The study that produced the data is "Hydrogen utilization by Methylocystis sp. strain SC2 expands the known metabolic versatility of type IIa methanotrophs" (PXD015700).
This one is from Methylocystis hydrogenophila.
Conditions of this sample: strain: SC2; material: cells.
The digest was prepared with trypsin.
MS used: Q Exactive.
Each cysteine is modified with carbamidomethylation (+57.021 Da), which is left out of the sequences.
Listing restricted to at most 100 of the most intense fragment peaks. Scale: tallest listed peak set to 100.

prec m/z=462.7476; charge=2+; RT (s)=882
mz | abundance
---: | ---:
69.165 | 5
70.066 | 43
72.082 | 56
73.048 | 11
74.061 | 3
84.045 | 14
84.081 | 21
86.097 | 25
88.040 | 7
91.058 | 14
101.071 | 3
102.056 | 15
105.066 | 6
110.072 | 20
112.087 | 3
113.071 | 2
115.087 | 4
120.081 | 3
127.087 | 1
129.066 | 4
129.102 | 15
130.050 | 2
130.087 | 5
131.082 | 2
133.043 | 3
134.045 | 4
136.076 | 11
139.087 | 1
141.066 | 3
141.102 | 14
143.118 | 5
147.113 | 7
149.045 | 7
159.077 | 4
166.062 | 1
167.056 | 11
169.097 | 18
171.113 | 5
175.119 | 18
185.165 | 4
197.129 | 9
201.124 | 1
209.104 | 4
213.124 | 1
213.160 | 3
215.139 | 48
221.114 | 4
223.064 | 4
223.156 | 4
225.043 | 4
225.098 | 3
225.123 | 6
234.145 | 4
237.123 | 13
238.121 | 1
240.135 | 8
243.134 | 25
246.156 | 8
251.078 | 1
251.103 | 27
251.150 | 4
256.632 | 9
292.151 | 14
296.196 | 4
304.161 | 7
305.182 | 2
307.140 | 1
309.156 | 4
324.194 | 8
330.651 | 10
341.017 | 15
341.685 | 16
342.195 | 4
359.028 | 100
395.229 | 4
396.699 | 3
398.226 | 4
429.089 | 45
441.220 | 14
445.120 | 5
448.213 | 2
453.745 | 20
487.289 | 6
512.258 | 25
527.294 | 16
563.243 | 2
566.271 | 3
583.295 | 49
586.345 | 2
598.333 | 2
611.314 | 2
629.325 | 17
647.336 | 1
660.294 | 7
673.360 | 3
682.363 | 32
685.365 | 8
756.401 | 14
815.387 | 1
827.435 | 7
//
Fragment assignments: y1 (175.119); y2 (304.161); y3 (441.220); y4 (512.258); y4^2 (256.632); y5 (583.295); y5^2 (292.151); y6 (682.363); y6^2 (341.685); y7^2 (398.226); b2 (243.134); y5-17 (566.271); b2-18 (225.123); b3-18 (324.194); b4-18 (395.229); a1 (102.056); a2 (215.139); prec-18^2 (453.745); immonium V (72.082); immonium E-18 (84.045); immonium L/I (86.097); immonium H (110.072); immonium R-17 (112.087)
Proposed sequence: ELVAAHER (near certain)
Modifications: none
Elemental formula: C39H65N13O13
Error: -2.0 ppm
Share of listed intensity explained: 41%
Cleavages seen: 7 of 7
Observed mass: 923.481 Da
Order taken from the database: none